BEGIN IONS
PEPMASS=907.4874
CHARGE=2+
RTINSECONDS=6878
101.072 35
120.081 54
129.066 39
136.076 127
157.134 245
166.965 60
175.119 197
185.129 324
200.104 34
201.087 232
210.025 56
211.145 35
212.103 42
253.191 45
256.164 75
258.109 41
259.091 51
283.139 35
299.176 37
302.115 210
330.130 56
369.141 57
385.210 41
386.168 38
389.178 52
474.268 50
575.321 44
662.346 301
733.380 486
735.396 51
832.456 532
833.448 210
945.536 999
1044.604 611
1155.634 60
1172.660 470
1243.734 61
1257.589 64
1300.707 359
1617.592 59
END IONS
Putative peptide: ALAEEGAQVIVASTGLER, 0.99
Calculated mass: 1812.9581 Da; Precursor error: +1.2 ppm; Matched intensity: 81%; Bonds covered: 13 of 17; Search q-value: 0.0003; Source protein: (3R)-3-hydroxyacyl-CoA dehydrogenase (8023891, B7P335); Protein's organism: Ixodes scapularis; Observed mass: 1812.960 Da
Peak identities: 101.072 [Imm-Q], 129.066 [int. GA], 157.134 [a2+], 175.119 [y1+], 185.129 [b2+], 200.104 [int. AQ], 201.087 [int. AE], 256.164 [b3+], 258.109 [int. EGA], 259.091 [int. EE], 330.130 [int. AEE], 385.210 [b4+], 386.168 [int. EGAQ], 474.268 [y4+], 575.321 [y5+], 662.346 [y6+], 733.380 [y7+], 832.456 [y8+], 945.536 [y9+], 1044.604 [y10+], 1155.634 [y11-NH3+], 1172.660 [y11+], 1300.707 [y13+]

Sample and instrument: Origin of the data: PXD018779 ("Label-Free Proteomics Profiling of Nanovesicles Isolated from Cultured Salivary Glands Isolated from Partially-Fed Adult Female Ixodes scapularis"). The sample was sourced from Ixodes scapularis. Sample conditions: material: salivary gland extracellular vesicles; time: partially fed adult female, 24 hours ex vivo culture; medium: L15C300 vesicle-free medium; extract: sucrose gradient vesicle fraction. Cleaved with trypsin. Data acquired on Q Exactive HF.